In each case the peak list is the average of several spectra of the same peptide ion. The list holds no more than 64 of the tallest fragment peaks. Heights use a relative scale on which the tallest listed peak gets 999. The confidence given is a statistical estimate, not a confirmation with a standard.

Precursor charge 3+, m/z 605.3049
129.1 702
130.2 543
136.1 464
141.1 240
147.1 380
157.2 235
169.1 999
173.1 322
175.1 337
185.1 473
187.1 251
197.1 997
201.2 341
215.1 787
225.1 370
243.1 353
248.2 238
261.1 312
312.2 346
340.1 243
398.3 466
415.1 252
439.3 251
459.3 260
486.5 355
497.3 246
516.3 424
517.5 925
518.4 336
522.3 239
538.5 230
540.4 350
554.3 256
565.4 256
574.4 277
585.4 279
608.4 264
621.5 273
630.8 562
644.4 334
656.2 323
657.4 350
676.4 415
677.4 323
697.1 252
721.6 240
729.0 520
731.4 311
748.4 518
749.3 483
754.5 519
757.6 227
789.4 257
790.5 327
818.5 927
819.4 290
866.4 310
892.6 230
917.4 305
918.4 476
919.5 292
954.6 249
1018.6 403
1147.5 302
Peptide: ELDPVLETVSSM[+15.9949]VHNK (99%)
Modified residues: oxidation on M12 | Bonds covered: 12 of 15 | Residues whose order the peaks leave open: E1-D3, P4-V5
Ions assigned:
129.1 702 y1-H2O
130.2 543 unknown
136.1 464 unknown
141.1 240 unknown
147.1 380 y1
157.2 235 unknown
169.1 999 unknown
173.1 322 unknown
175.1 337 unknown
185.1 473 unknown
187.1 251 unknown
197.1 997 unknown
201.2 341 unknown
215.1 787 a2
225.1 370 unknown
243.1 353 b2 or y2-H2O
248.2 238 unknown
261.1 312 y2
312.2 346 unknown
340.1 243 b3-H2O
398.3 466 y3
415.1 252 unknown
439.3 251 unknown
459.3 260 y8++
486.5 355 y13+++
497.3 246 y4
516.3 424 unknown
517.5 925 unknown
518.4 336 unknown
522.3 239 unknown
538.5 230 unknown
540.4 350 unknown
554.3 256 b5
565.4 256 y10-H2O++
574.4 277 y10++
585.4 279 unknown
608.4 264 unknown
621.5 273 unknown
630.8 562 y11++
644.4 334 y5
656.2 323 unknown
657.4 350 unknown
676.4 415 unknown
677.4 323 unknown
697.1 252 unknown
721.6 240 unknown
729.0 520 y13++
731.4 311 y6
748.4 518 unknown
749.3 483 unknown
754.5 519 unknown
757.6 227 unknown
789.4 257 unknown
790.5 327 unknown
818.5 927 y7
819.4 290 y7 13C
866.4 310 unknown
892.6 230 unknown
917.4 305 y8
918.4 476 unknown
919.5 292 unknown
954.6 249 unknown
1018.6 403 y9
1147.5 302 y10

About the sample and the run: The sample derives from Zea mays. Acquired with HCD fragmentation. Fragments were measured at unit resolution, so match them within 0.5 m/z.